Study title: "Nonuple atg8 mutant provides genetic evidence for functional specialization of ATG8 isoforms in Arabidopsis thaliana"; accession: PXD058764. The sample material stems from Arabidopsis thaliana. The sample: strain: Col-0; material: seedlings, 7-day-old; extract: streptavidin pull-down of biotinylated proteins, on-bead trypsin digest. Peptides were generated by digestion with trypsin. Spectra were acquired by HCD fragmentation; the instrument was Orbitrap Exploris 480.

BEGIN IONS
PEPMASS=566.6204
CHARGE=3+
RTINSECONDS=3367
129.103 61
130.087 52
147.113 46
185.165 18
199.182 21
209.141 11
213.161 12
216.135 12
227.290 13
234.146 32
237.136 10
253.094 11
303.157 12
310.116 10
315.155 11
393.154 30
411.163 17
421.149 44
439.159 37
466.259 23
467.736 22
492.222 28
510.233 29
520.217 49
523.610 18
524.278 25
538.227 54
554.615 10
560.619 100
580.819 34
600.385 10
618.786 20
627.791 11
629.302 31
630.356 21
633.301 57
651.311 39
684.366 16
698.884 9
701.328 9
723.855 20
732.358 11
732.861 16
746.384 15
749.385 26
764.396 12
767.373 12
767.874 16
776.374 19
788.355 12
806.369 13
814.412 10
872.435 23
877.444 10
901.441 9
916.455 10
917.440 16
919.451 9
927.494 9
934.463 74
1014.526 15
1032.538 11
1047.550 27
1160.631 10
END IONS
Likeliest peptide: EGDHVIIGQC[+45.9877]RPLSK, probability 0.99
Modifications: methylthio (MMTS) blocking on C10 | Chemical formula: C71H120N22O22S2 | Monoisotopic mass: 1696.8389 Da | Precursor error: +0.3 ppm | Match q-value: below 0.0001 | Source protein: Small ribosomal subunit protein uS17x (RPS11C, P42733) | Measured neutral mass: 1696.839 Da | Order taken from the database: G2-D3, P12-L13
Ions assigned: 129.103 y1-H2O, 130.087 y1-NH3, 147.113 y1, 185.165 internal-VI-CO, 209.141 internal-HV-CO, 213.161 internal-VI, 216.135 y2-H2O, 234.146 y2, 237.136 internal-HV, 253.094 internal-DH, 310.116 internal-GDH, 411.163 a4, 421.149 b4-H2O, 439.159 b4, 466.259 y12^3+, 467.736 y8^2+, 510.233 a5, 520.217 b5-H2O, 523.610 y14^3+, 524.278 y9^2+, 538.227 b5, 560.619 prec-H2O^3+, 580.819 y10^2+, 600.385 y5, 618.786 b11-H2O^2+, 627.791 b11^2+, 630.356 y11^2+, 633.301 b6-H2O, 651.311 b6, 698.884 y12^2+, 723.855 b13-H2O^2+, 732.358 y6-NH3, 732.861 b13^2+, 746.384 b7-H2O, 749.385 y6, 764.396 b7, 767.373 b14-H2O^2+, 767.874 b14-H2O^2+ iso1, 776.374 b14^2+, 877.444 y7, 916.455 y8-H2O, 917.440 y8-NH3, 934.463 y8, 1047.550 y9, 1160.631 y10